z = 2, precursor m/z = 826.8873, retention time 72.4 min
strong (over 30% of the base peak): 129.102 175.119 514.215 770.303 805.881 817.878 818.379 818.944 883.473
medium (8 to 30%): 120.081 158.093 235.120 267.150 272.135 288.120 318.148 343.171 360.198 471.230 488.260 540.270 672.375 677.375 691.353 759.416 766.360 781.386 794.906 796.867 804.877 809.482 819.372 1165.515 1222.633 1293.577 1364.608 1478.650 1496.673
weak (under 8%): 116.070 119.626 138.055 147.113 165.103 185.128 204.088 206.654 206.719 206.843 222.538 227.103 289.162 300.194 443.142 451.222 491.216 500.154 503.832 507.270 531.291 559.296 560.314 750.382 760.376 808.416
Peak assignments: 175.119 -> y1 +R | 289.162 -> y3 +GG | 360.198 -> y4 +A | 488.260 -> y5 +Q | 559.296 -> y6 +A | 672.375 -> y7 +L | 883.473 -> y9 +PN | 691.353 -> y16^2 | 443.142 -> b5 | 500.154 -> b6 +G | 770.303 -> b9 +GGR | 1165.515 -> b13 | 1293.577 -> b14 +Q | 1364.608 -> b15 +A | 1478.650 -> b17 +GG | 158.093 -> y1-17 | 272.135 -> y3-17 | 343.171 -> y4-17 | 471.230 -> y5-17 | 817.878 -> precursor-18^2 | 818.379 -> precursor-17^2 | 185.128 -> internal LA
Ranked matches:
  [Gln->pyro-Glu]-QC[Carbamidomethyl]GGGGGGRPNLAQAGGR | confident, 99%
Chemical formula: C64H105N27O23S
Monoisotopic mass: 1651.7597 Da
Mass error: +0.2 ppm
Explained intensity: 49%
Bond coverage: 10 of 17

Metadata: Sample details: organism: Synechococcus; treatment: cyanophage infection. Protease used: trypsin. The mass spectrometer used was Q Exactive, with HCD as the fragmentation method.